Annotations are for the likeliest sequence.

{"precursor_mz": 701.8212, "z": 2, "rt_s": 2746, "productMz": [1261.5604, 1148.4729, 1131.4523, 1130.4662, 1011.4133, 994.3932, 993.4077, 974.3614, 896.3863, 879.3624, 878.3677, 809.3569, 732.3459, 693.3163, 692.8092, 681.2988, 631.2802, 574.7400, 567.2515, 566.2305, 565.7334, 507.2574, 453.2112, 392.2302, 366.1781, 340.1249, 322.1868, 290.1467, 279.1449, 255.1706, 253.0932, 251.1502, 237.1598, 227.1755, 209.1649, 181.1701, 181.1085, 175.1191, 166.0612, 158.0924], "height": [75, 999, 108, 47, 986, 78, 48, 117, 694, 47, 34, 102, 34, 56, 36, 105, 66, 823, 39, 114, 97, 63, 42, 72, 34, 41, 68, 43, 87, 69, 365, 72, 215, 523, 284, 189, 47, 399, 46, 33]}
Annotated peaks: 175.12 [y1], 290.15 [y2], 453.21 [y3], 567.25 [y4], 681.30 [y5], 809.36 [y6], 896.39 [y7], 1011.41 [y8], 1148.47 [y9], 574.74 [y9^2], 1261.56 [y10], 631.28 [y10^2], 255.17 [b2], 392.23 [b3], 507.26 [b4], 158.09 [y1-17], 878.37 [y7-18], 879.36 [y7-17], 993.41 [y8-18], 994.39 [y8-17], 1130.47 [y9-18], 1131.45 [y9-17], 565.73 [y9-18^2], 566.23 [y9-17^2], 237.16 [b2-18], 227.18 [a2], 251.15 [internal IH], 253.09 [internal HD], 340.12 [internal HDS], 366.18 [internal IHD]
Match: [+27.9949]-IIHDSQNNYDR - good
Modifications: formylation on the N-terminus | Elemental formula: C58H87N19O22 | Monoisotopic mass: 1401.6273 Da | Explained intensity: 87% | Backbone bonds with an ion: 10 of 10 | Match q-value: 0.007 | Protein's organism: Bombyx mori

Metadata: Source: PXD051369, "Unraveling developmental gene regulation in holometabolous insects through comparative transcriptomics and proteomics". The biological source of the sample is Bombyx mori. Sample conditions: material: whole animal; time: egg, freshly laid (white); stage: egg. Proteolysis: trypsin. MS/MS on Orbitrap Exploris 480, fragmentation by HCD.